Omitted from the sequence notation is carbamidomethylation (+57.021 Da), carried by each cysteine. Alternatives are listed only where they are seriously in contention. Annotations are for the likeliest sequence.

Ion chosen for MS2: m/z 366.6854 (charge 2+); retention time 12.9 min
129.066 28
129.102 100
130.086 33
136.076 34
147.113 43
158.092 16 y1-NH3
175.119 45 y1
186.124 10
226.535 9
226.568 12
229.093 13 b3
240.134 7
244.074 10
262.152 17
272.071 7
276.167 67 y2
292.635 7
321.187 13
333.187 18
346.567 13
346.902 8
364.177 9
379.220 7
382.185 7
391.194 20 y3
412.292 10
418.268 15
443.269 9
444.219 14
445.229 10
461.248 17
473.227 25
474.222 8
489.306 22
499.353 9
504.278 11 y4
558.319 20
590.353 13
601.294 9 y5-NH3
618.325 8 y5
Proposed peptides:
- GGNLDTR - 0.99
Molecular formula: C28H49N11O12; Matched intensity: 25%; Bond coverage: 5 of 6; Order taken from the database: none

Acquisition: Sample species: Fervidobacterium pennivorans DSM 9078. Proteins were proteolysed with trypsin. Instrument | Orbitrap Exploris 480.